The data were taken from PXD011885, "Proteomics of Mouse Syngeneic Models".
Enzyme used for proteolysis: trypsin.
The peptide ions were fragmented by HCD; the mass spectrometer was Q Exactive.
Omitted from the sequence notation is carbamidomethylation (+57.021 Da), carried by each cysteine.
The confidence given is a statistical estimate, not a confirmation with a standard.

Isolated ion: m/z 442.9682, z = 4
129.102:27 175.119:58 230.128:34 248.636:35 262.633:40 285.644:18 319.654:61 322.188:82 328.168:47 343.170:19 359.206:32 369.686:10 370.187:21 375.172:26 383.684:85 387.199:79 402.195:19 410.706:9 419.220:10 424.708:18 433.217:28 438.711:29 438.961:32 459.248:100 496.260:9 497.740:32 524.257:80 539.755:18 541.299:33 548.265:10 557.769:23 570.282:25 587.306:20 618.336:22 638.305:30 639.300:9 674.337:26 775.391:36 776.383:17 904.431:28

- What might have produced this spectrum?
  RTEHNQVETSQHFR
Reliability: very strong
Not ruled out: nothing close

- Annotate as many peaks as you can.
  459.25,y3
383.68,b6++
322.19,y2
524.26,b4
387.20,b3
319.65,b5++
175.12,y1
262.63,b4++
775.39,y6
230.13,y3++
497.74,b8++
359.21,a3
438.96,precursor-NH3++++ isotope
638.31,b5
438.71,precursor-NH3++++
904.43,y7
433.22,b7++
674.34,y5
375.17,b6-NH3++
570.28,y4-NH3
557.77,y9-NH3++
587.31,y4
424.71,b7-NH3++
539.76,b9-NH3++
285.64,y4-NH3++
548.27,b9++
496.26,a4

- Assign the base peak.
  The signal at m/z 459.248 is annotated y3: the last 3 residues (HFR), charge 1+.

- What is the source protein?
  Isoform Epsilon of Lamina-associated polypeptide 2, isoforms beta/delta/epsilon/gamma (Tmpo, Q61029-3), residues 215 to 228.